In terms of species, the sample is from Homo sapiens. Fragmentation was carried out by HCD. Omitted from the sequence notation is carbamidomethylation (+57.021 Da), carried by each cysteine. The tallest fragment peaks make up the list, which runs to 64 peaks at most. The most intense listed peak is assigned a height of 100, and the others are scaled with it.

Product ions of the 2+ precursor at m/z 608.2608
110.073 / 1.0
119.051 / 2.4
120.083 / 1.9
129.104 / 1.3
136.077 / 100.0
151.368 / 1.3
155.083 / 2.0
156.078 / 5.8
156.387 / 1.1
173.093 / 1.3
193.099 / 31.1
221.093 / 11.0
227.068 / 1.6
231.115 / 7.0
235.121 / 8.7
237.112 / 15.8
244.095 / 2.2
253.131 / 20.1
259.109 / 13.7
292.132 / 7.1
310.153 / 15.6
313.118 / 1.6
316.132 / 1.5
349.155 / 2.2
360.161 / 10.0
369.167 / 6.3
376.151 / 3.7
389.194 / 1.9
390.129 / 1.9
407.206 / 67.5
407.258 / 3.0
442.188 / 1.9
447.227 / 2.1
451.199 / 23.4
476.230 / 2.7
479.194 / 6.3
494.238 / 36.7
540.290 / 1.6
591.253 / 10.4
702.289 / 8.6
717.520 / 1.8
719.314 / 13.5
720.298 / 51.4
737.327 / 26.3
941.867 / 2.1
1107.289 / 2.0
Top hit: [-17.0265]-QFGYQDSPGPH
How sure: almost certain, 99%
Elemental formula: C55H70N14O18; Calculated monoisotopic mass: 1214.4993 Da; Precursor mass error: +6.4 ppm; Intensity explained: 90%; Bonds covered: 8 of 10; Organism: Homo sapiens; Observed mass: 1214.507 Da
Identified fragments: imm Y = 136.08; y4 = 407.21; y7-NH3 = 720.30; y5 = 494.24; internal-GY-CO = 193.10; y7 = 737.33; a4 = 451.20; y2 = 253.13; y3 = 310.15; b2 = 259.11; y7-H2O = 719.31; internal-GY = 221.09; y6-H2O = 591.25; y7-H2O++ = 360.16; y2-H2O = 235.12; internal-YQ = 292.13; a2 = 231.12; b4 = 479.19; y7++ = 369.17; y1 = 156.08; y5-H2O = 476.23; internal-QD = 244.10; internal-GYQ = 349.16; internal-PG = 155.08; imm F = 120.08; y8-NH3++ = 442.19; y4-H2O = 389.19; b3 = 316.13; imm H = 110.07